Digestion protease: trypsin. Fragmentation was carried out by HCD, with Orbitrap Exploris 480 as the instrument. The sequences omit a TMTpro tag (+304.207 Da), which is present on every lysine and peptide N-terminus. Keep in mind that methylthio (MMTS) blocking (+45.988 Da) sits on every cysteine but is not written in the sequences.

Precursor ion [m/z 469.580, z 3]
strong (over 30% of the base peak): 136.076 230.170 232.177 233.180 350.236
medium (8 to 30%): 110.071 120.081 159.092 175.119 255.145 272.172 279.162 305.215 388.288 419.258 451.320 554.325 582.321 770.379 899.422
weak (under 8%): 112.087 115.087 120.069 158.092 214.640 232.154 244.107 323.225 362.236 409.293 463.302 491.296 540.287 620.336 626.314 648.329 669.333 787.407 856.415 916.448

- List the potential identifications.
  * WETEERPR (0.99)

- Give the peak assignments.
  112.087 = imm(R-NH3); 158.092 = y1-NH3; 159.092 = imm(W); 175.119 = y1; 214.640 = y3++; 255.145 = y2-NH3; 272.172 = y2; 279.162 = y4++; 305.215 = tag ion; 463.302 = a1; 491.296 = b1; 540.287 = y4-NH3; 620.336 = b2; 669.333 = y5-NH3; 770.379 = y6-NH3; 787.407 = y6; 899.422 = y7-NH3; 916.448 = y7

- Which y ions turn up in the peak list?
  y1, y2, y3, y4, y6 and y7.

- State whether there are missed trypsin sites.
  Count: 0.